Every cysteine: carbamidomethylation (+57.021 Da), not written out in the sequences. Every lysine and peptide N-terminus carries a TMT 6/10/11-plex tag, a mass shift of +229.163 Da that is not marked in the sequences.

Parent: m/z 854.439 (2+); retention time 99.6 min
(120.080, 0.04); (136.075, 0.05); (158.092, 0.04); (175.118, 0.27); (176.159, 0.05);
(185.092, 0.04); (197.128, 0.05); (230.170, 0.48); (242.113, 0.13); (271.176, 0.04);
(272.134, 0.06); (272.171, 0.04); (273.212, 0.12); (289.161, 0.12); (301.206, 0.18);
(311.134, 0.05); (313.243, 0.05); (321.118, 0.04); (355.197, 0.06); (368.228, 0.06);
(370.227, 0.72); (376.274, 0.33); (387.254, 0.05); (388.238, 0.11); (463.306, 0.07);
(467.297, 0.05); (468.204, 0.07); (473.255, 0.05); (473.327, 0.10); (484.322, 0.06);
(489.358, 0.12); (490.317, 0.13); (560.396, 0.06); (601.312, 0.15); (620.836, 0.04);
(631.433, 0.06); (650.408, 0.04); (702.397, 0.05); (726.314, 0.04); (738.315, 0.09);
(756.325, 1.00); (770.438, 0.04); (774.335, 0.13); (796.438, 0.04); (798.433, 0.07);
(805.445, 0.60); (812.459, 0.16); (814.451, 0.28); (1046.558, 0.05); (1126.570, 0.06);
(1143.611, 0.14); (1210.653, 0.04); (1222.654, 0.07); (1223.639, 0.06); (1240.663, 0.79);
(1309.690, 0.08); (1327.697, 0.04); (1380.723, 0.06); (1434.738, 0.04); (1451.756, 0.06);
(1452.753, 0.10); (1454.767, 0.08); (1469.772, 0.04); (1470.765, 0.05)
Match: AS[Phospho]PPSFPSGSPVLR
Estimated confidence: 99%
Elemental formula: C71[13C]4H120N18[15N]O24P
Calculated mass: 1706.8596 Da
Bond coverage: 7 of 13
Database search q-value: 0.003
Measured neutral mass: 1706.863 Da
Marked peaks: imm. F 120.080, y1-NH3 158.092, y1 175.118, internal-PS 185.092, internal-PV 197.128, whole tag 230.170, internal-PSG 242.113, y2-NH3 271.176, a1 273.212, b1 301.206, b2-H3PO4 370.227, y4-NH3 467.297, b2 468.204, y4 484.322, y12++ 620.836, b6-H3PO4 798.433, prec-H3PO4++ 805.445, y8 812.459, y10 1046.558, b10-H3PO4 1126.570, y11 1143.611, y12-H2O 1222.654, y12 1240.663, y13-H3PO4 1309.690

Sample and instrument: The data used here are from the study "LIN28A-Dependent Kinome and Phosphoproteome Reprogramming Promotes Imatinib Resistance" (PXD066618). The analysed material came from Homo sapiens. The study compares the proteome and phosphoproteome of the K562 chronic myeloid leukemia cell line with an imatinib-resistant derivative (ImR), cultured with or without imatinib, to find mediators of tyrosine kinase inhibitor resistance. Further TMT plexes compare ImR cells with LIN28A shRNA knockdown against scrambled control, and K562 cells overexpressing LIN28A against empty vector. Each run is a high-pH fraction of one multiplexed TMT-11plex pool, so conditions are mixed within each run. Recorded for this sample: material: cells; medium: IMDM with GlutaMAX and 10% fetal bovine serum; extract: pSer/pThr phosphopeptides (Ti4+-IMAC). Proteolysis: trypsin. Peptides were fragmented with HCD and the spectra were recorded on Q Exactive Plus.